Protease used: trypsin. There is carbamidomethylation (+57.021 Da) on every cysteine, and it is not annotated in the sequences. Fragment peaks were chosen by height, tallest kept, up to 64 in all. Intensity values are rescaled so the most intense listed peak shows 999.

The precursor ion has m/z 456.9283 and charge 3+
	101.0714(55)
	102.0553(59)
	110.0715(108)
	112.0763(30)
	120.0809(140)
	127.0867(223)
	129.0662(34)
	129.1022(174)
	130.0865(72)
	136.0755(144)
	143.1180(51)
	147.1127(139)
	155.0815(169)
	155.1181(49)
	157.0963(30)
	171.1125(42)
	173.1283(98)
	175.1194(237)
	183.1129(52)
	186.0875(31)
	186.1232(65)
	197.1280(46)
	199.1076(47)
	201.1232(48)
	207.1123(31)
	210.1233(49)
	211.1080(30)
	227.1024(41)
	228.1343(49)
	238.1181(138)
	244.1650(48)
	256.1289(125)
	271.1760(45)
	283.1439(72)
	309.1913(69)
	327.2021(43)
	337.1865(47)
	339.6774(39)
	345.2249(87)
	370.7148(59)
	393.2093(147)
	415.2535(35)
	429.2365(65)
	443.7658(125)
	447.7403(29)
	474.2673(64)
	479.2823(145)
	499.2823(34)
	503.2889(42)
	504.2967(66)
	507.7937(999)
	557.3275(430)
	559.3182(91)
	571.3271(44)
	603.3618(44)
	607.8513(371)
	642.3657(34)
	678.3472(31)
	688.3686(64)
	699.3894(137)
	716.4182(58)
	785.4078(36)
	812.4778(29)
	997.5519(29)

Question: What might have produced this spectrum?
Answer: GPTVGAGLGAGTRVR
Assignment confidence: high, 99%

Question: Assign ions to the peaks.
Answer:
- y1, 175.12
- y7, 716.42
- y8^2+, 415.25
- y9^2+, 443.77
- y10^2+, 479.28
- y11^2+, 507.79
- y12^2+, 557.33
- y13^2+, 607.85
- b2, 155.08
- b3, 256.13
- y5-NH3, 571.33
- y6-NH3, 642.37
- y7-NH3, 699.39
- y8-NH3, 812.48
- y11-NH3, 997.55
- y11-NH3^2+, 499.28
- b3-H2O, 238.12
- b4-H2O, 337.19
- a2, 127.09
- a3, 228.13
- internal GA-CO, 101.07
- internal GA, 129.07
- internal VG-CO, 129.10
- internal GL-CO, 143.12
- internal VG, 157.10
- internal GL, 171.11
- internal TV-CO, 173.13
- internal TV-H2O, 183.11
- internal GAG, 186.09
- internal PT, 199.11
- internal TV, 201.12

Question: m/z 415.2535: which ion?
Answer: m/z 415.2535 is labelled y8^2+, which refers to the last 8 residues (LGAGTRVR), charge 2+.

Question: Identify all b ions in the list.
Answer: b2 and b3.

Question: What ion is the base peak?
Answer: m/z 507.7937 is y11^2+: the last 11 residues (GAGLGAGTRVR), charge 2+.

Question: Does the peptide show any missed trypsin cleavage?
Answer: The peptide has 1, after R13.